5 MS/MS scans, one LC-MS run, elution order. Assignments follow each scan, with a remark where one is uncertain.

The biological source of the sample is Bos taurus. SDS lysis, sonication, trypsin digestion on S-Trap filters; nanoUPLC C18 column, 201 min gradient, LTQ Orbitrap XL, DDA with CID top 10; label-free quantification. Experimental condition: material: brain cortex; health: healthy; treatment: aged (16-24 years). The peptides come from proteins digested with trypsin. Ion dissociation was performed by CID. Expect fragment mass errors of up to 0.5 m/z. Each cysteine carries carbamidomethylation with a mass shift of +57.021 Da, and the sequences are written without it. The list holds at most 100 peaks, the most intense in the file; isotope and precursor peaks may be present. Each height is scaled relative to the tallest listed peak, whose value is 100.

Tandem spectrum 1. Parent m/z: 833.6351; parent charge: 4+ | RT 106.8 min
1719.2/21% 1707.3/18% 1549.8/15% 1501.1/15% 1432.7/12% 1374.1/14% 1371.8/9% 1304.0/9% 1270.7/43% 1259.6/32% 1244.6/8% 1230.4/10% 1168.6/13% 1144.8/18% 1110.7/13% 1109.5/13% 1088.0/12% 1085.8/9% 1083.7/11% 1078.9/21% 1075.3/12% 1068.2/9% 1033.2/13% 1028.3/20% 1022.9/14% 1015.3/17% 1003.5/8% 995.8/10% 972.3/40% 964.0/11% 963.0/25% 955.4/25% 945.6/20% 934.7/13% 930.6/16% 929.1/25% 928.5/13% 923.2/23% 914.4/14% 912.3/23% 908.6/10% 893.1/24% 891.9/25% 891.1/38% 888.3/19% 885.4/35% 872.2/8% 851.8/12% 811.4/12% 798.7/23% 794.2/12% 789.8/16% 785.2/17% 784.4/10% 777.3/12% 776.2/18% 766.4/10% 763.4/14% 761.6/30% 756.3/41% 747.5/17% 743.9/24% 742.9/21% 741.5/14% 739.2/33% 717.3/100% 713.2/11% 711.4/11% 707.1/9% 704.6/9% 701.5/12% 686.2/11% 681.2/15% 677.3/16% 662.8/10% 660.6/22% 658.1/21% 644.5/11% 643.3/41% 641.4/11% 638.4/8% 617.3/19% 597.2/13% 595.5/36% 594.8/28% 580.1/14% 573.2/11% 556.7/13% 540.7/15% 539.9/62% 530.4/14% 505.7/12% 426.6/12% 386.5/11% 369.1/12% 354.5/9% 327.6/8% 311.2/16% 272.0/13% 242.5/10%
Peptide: ECEEIIRN(deam)GGETSEMYLIQPEDSSKPYR
Probability: 35%
Other candidates: ECEEIIRNGGETSEMYLIQ(deam)PEDSSKPYR [35%]; ECEEIIR(cit)NGGETSEMYLIQPEDSSKPYR [15%]
The peaks do not settle the modification site.
Assigned peaks (top candidate):
m/z 272.0: b(2)-H2O
m/z 539.9: y(9)++
m/z 643.3: b(5)-H2O
m/z 717.3: y(12)++
m/z 739.2: b(13)++
m/z 756.3: b(6)-H2O
m/z 891.1: y(23)+++
m/z 928.5: y(15)++
m/z 972.3: y(16)++
m/z 1022.9: y(17)++
m/z 1270.7: y(22)-H2O++ or b(11)-H2O
m/z 1432.7: y(12)

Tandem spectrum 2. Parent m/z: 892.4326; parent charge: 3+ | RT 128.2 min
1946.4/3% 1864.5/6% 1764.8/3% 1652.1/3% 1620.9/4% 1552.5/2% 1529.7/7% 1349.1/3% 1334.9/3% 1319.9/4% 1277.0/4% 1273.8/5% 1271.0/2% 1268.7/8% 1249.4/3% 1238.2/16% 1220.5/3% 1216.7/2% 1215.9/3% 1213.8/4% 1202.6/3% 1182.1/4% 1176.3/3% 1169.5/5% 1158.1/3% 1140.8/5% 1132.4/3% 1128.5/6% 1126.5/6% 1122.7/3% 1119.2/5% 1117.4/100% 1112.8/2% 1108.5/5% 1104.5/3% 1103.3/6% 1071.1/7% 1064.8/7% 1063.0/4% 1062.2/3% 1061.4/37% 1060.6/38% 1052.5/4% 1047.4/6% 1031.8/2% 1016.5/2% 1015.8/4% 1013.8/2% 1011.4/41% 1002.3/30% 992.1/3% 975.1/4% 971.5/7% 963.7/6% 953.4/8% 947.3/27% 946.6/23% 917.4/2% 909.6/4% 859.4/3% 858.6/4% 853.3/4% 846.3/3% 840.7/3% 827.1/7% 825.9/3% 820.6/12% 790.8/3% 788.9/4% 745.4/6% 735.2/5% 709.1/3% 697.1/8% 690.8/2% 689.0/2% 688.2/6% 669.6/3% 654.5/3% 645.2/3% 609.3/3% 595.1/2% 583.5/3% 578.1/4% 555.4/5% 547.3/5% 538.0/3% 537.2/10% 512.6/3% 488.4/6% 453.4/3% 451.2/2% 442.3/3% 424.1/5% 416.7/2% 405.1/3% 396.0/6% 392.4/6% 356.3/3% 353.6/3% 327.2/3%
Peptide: TVAGIIVEPIQ(deam)SEGGDNHASDDFFR
Probability: 30%
Other candidates: TVAGIIVEPIQSEGGDN(deam)HASDDFFR [5%]
The peaks do not settle the modification site.
Assigned peaks (top candidate):
m/z 442.3: b(5)
m/z 451.2: y(3)-H2O
m/z 537.2: b(6)-H2O
m/z 538.0: b(6)-H2O 13C
m/z 555.4: b(6)
m/z 654.5: b(7)
m/z 947.3: y(17)++
m/z 1002.3: y(18)-H2O++
m/z 1011.4: y(18)++
m/z 1060.6: y(19)++
m/z 1108.5: y(9)
m/z 1117.4: y(20)++
m/z 1122.7: b(11)
m/z 1202.6: y(22)++
m/z 1238.2: y(23)++

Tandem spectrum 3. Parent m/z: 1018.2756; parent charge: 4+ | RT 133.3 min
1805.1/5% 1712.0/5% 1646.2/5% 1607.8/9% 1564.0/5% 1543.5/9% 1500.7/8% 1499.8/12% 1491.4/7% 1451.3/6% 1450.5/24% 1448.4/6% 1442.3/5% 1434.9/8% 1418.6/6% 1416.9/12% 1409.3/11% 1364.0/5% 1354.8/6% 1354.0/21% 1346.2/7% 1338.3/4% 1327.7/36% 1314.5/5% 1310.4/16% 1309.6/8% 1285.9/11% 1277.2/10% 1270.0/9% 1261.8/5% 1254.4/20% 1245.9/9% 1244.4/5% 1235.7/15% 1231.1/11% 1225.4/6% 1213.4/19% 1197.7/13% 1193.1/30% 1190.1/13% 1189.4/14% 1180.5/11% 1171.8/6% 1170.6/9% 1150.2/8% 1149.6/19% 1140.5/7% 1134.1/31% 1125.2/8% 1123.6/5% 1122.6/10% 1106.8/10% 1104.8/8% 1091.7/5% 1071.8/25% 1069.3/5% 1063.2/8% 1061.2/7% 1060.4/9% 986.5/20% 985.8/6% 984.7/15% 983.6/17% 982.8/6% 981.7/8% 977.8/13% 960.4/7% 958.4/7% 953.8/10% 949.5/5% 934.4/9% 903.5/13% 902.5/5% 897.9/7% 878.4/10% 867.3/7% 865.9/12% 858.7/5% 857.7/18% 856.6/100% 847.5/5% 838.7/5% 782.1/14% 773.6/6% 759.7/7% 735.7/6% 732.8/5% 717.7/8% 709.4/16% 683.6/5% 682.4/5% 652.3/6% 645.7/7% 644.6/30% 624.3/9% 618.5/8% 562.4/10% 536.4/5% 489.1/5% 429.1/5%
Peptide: KLHDEEIQELQAQIQEQ(deam)HVQIDMDVSKPDLTAALR
Probability: 55%
Other candidates: KLHDEEIQELQAQ(deam)IQEQHVQIDMDVSKPDLTAALR [10%]; KLHDEEIQELQAQIQEQHVQ(deam)IDMDVSKPDLTAALR [10%]; KLHDEEIQELQAQIQEQHVQIDMDVSKPDLTAALR picked at isotope +1 [10%]
Assigned peaks (top candidate):
m/z 536.4: y(10)++
m/z 618.5: b(10)++
m/z 644.6: y(6)
m/z 645.7: y(6) 13C
m/z 782.1: b(13)++
m/z 856.6: y(8)
m/z 857.7: y(8) 13C
m/z 903.5: y(24)+++
m/z 983.6: y(26)+++
m/z 984.7: y(9)
m/z 985.8: y(9) 13C
m/z 1071.8: y(10)
m/z 1122.6: b(9)
m/z 1123.6: b(9) 13C
m/z 1125.2: y(20)-H2O++
m/z 1134.1: y(20)++
m/z 1149.6: b(19)++
m/z 1189.4: y(21)-H2O++
m/z 1193.1: y(31)+++
m/z 1235.7: b(10)
m/z 1245.9: y(22)-H2O++
m/z 1277.2: y(33)+++
m/z 1285.9: y(12)
m/z 1327.7: b(22)++
m/z 1416.9: y(13)
m/z 1418.6: y(25)++
m/z 1434.9: b(12)
m/z 1491.4: b(25)-H2O++
m/z 1607.8: b(27)++

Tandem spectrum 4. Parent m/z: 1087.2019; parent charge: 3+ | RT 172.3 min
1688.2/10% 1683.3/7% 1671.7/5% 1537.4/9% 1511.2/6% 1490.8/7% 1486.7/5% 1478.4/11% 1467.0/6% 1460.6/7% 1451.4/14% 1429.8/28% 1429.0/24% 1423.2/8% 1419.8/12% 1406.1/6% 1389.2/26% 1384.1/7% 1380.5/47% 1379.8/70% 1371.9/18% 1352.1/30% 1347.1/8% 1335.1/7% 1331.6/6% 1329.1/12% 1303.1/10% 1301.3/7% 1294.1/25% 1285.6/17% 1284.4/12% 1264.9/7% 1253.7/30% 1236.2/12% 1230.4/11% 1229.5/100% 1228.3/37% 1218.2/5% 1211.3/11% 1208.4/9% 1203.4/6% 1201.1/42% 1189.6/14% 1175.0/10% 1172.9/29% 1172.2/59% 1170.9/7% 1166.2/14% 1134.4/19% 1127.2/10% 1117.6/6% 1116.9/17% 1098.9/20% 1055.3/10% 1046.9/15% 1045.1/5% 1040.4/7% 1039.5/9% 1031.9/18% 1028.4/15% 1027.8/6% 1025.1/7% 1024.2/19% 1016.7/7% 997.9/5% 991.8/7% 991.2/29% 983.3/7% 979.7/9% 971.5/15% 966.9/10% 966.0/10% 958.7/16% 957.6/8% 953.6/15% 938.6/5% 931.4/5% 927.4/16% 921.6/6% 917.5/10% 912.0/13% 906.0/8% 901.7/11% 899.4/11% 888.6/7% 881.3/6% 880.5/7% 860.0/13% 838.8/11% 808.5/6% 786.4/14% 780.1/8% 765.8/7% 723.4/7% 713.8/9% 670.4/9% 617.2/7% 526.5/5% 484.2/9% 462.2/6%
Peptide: DATNVGDEGGFAPN(deam)ILENSEALELVKEAIDK
Probability: 40%
Other candidates: DATNVGDEGGFAPNILEN(deam)SEALELVKEAIDK [40%]
The peaks do not settle the modification site.
Assigned peaks (top candidate):
m/z 484.2: b(5)-NH3
m/z 780.1: y(14)++
m/z 899.4: b(10)-NH3 or b(18)-H2O++
m/z 953.6: y(27)+++
m/z 957.6: y(17)++
m/z 1016.7: b(20)++
m/z 1134.4: b(12)
m/z 1172.2: y(21)++
m/z 1201.1: y(22)++
m/z 1228.3: y(11)
m/z 1229.5: b(24)++ or y(23)++
m/z 1294.1: y(24)++
m/z 1352.1: y(25)++
m/z 1379.8: y(26)++
m/z 1429.8: y(27)++
m/z 1486.7: y(28)++
m/z 1490.8: b(29)-H2O++
m/z 1537.4: y(29)++

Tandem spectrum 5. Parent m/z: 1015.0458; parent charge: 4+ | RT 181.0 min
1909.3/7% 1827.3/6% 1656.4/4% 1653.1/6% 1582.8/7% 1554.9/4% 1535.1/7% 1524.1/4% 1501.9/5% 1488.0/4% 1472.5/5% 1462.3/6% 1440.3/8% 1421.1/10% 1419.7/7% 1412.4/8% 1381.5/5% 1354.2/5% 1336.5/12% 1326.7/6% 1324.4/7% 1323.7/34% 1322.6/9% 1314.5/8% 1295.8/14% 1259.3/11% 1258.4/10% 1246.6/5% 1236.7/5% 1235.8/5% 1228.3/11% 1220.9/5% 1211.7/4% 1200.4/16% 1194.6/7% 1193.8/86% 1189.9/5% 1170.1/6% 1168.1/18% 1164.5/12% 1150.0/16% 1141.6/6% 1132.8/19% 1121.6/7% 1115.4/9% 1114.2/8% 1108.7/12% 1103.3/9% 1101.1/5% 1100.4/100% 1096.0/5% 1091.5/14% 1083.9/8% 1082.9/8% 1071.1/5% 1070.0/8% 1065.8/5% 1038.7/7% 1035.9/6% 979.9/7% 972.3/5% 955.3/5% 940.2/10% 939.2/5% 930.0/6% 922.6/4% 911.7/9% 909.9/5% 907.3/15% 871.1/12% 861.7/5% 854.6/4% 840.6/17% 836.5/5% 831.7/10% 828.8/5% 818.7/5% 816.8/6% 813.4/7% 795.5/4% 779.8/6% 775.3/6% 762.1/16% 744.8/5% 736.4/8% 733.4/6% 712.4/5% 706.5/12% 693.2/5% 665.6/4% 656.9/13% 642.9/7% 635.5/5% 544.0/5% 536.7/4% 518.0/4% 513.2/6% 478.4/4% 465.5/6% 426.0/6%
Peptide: QFAAIHAEAPEFVEMSVEQ(deam)EILVTGIKVVDLLAPYAK
Probability: 45%
Other candidates: QFAAIHAEAPEFVEMSVEQEILVTGIKVVDLLAPYAK picked at isotope +1 [30%]
Assigned peaks (top candidate):
m/z 478.4: y(4)
m/z 513.2: b(5)-H2O
m/z 656.9: b(12)++
m/z 706.5: b(13)++
m/z 775.3: y(7)
m/z 871.1: b(16)-H2O++
m/z 907.3: y(17)++
m/z 1100.4: y(20)++
m/z 1114.2: b(20)-H2O++
m/z 1132.8: b(31)+++
m/z 1150.0: y(21)++
m/z 1193.8: y(22)++
m/z 1259.3: y(23)++
m/z 1323.7: y(24)++
m/z 1336.5: b(24)++
m/z 1421.1: b(26)++
m/z 1488.0: y(14)